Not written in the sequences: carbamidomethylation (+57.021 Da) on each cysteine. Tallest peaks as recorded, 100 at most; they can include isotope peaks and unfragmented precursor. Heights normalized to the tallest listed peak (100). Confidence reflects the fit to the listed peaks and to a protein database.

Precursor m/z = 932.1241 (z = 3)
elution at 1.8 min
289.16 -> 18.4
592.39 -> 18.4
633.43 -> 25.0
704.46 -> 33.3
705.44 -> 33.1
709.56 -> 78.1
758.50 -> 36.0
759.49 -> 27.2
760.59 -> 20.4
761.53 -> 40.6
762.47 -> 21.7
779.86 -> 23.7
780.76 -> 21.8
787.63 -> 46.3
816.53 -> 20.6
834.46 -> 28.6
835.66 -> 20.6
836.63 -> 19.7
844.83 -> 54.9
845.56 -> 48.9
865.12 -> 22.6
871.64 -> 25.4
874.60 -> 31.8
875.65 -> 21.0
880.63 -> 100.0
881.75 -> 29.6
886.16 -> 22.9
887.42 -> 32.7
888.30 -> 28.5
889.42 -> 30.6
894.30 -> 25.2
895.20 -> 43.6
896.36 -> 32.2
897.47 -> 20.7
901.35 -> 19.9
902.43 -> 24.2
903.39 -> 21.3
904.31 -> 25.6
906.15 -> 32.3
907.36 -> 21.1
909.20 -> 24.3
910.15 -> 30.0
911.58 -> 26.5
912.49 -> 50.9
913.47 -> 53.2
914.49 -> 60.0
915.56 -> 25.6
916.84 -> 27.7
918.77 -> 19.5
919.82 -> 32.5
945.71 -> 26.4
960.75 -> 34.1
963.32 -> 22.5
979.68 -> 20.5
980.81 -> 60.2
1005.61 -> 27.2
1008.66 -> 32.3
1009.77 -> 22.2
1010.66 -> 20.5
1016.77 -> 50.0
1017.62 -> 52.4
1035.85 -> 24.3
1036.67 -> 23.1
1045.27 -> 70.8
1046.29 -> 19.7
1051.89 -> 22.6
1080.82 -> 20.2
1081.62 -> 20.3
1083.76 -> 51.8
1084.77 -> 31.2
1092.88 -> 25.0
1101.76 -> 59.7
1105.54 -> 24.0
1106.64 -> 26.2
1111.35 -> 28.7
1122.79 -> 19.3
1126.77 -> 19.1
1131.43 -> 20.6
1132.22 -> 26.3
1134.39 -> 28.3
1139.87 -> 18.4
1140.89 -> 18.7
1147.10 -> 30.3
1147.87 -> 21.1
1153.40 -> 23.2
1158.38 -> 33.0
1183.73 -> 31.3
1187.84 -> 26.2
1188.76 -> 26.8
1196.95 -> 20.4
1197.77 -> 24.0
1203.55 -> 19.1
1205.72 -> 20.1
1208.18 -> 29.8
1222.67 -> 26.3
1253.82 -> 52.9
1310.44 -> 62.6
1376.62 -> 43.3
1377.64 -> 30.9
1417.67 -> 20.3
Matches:
1. DYAELLESIADRPDAEMLQTMLLR isolated at M+1, good, 85%
2. none of these, speculative, 15%
Mods: none; Chemical formula: C120H197N31O41S2; Calculated monoisotopic mass: 2792.3725 Da; Intensity explained: 37%; Bond coverage: 16 of 23; Precursor neutral mass: 2793.350 Da (M+1 peak)
Explained peaks:
633.43: y5
761.53: y6
874.60: y7
1005.61: y8
1205.72: y10
1417.67: y12
709.56: y12++
787.63: y13++
844.83: y14++
880.63: y15++
980.81: y17++
1045.27: y18++
1101.76: y19++
1158.38: y20++
1222.67: y21++
592.39: b5
834.46: b7
1105.54: b10
1376.62: b12
895.20: b16++
960.75: b17++
1253.82: b22++
1310.44: b23++
816.53: b7-H2O
886.16: b16-H2O++
1122.79: b20-H2O++
762.47: y6 M+1
875.65: y7 M+1
1377.64: b12 M+1

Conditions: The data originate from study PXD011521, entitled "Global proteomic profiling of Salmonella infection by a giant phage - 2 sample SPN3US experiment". Cells pelleted and boiled in SDS buffer; SDS-PAGE with six gel slices per lane; TCEP reduction, iodoacetamide alkylation, trypsin digestion; label-free HPLC-ESI-MS/MS on an LTQ Orbitrap Velos Pro. The protein sample was treated with trypsin for digestion. Acquisition was done on LTQ Orbitrap Velos. MS2 resolution: low (0.5 m/z tolerance).